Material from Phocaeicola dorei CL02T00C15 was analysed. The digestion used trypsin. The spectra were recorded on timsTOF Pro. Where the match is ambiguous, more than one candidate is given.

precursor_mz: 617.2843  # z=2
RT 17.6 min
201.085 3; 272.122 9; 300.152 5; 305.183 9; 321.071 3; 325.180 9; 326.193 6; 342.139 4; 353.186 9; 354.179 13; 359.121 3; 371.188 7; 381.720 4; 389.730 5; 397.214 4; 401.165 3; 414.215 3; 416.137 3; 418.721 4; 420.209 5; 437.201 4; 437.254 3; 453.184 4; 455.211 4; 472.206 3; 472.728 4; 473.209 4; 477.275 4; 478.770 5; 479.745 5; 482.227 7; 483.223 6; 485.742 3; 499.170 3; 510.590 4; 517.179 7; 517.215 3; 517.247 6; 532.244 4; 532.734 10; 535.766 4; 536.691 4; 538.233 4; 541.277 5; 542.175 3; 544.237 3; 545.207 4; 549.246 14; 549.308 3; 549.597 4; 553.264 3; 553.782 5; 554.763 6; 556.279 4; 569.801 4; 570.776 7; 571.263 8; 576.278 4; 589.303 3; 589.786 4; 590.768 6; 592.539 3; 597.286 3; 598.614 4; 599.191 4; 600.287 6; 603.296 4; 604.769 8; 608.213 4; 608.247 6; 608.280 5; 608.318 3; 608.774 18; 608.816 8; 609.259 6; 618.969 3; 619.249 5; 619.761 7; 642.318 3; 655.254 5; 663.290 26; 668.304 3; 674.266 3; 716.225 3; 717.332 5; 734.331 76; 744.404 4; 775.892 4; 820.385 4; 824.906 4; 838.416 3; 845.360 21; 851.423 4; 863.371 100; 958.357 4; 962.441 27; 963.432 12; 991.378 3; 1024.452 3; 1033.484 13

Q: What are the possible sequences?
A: EAAVEANEDGTK
Confidence: secure

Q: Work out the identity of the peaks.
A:
mz,ion
201.085,b2
272.122,b3
300.152,int. AVE
305.183,y3
353.186,b4-H2O
359.121,int. NED
371.188,b4
416.137,int. NEDG
420.209,y4
472.728,y9-H2O++
473.209,y9-NH3++
482.227,b5-H2O
517.247,y10++
549.246,y5
553.264,b6-H2O
571.263,b6
608.280,p-H2O++
608.774,p-NH3++
663.290,y6
734.331,y7
845.360,y8-H2O
863.371,y8
962.441,y9
1033.484,y10

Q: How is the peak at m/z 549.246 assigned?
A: The peak at m/z 549.246 is y5: the last 5 residues (EDGTK), charge 1+.